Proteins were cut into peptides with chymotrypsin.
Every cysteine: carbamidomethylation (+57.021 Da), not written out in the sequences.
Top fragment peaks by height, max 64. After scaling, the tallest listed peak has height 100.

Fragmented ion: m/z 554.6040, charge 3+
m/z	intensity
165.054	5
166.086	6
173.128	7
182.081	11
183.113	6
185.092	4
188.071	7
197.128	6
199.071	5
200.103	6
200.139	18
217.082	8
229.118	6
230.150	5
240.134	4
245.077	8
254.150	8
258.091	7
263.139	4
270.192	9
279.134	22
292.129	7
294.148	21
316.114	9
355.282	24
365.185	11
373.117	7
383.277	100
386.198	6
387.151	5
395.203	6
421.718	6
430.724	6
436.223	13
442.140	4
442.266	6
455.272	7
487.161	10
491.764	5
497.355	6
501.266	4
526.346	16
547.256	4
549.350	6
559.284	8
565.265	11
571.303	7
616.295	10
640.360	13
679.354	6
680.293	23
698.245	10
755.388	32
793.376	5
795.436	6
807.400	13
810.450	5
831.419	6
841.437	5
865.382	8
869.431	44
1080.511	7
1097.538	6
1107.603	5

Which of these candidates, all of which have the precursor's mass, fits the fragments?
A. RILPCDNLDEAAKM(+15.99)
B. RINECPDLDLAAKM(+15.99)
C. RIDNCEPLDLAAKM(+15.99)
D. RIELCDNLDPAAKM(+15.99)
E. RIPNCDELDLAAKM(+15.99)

A: RILPCDNLDEAAKM(+15.99).

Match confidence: 99%
Fragment ions: y2 294.148; y3 365.185; y4 436.223; y5 565.265; y6 680.293; y7 793.376; b2 270.192; b3 383.277; b5 640.360; b6 755.388; b7 869.431; b8²⁺ 491.764; b9 1097.538; y2-CH4SO 230.150; y5-CH4SO 501.266; y5-H2O 547.256; y6-CH4SO 616.295; b9-NH3 1080.511; a3 355.282; a7 841.437; int(AK) 200.139; int(DE-CO) 217.082; int(LD) 229.118; int(DE) 245.077; int(PC) 258.091; int(DEA) 316.114; int(PCD) 373.117; int(DEAA) 387.151; int(PCDN) 487.161